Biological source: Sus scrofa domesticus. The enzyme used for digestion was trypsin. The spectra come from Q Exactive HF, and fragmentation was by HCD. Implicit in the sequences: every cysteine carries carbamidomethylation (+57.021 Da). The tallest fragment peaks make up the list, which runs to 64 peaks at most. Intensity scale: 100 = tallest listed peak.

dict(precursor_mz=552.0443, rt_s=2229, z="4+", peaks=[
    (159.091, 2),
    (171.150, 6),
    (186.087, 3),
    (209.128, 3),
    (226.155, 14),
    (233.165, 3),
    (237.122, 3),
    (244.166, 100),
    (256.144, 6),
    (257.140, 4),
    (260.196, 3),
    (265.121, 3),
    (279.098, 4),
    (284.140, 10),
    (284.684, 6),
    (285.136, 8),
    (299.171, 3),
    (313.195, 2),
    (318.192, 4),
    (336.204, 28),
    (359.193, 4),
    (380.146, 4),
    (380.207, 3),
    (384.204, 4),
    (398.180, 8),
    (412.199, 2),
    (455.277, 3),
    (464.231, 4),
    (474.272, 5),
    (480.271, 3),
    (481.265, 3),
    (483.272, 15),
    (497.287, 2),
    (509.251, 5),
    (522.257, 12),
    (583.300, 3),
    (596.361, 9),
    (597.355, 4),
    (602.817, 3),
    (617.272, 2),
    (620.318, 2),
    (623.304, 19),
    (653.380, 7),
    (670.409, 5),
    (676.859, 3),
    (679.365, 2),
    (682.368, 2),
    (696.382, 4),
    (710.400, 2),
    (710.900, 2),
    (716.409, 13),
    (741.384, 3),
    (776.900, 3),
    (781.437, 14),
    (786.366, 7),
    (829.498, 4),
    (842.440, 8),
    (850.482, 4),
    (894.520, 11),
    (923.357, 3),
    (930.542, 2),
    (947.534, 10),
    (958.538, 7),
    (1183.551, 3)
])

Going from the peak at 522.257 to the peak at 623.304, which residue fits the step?
The spacing comes out at 101.047. That corresponds to threonine (T), residue mass 101.048.

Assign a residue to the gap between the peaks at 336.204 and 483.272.
The difference is 147.068, which corresponds to phenylalanine (F), residue mass 147.068.

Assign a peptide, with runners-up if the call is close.
VVHFLGQIKPWNYTYDPK
Reliability: secure, 99%

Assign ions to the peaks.
159.091: W immonium
171.150: a2
186.087: internal GQ
226.155: y2-H2O
237.122: internal YT-CO
244.166: y2
256.144: internal PW-CO
257.140: internal HF-CO
265.121: internal YT
279.098: internal YD
284.140: internal PW
285.136: internal HF
299.171: internal LGQ
318.192: b3-H2O
336.204: b3
359.193: y3
380.146: internal TYD
384.204: internal VHF
398.180: internal PWN
455.277: a4
483.272: b4
497.287: internal VHFL
522.257: y4
596.361: b5
623.304: y5
653.380: b6
710.400: b12(2+)
710.900: b12(2+) isotope
776.900: y12(2+)
781.437: b7
786.366: y6
894.520: b8
1183.551: y9

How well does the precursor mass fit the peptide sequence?
m/z calculated: 552.0427. Resulting error: +2.8 ppm.

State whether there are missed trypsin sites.
Zero.

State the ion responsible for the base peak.
Peak at m/z 244.166, assigned y2: the last 2 residues (PK), charge 1+.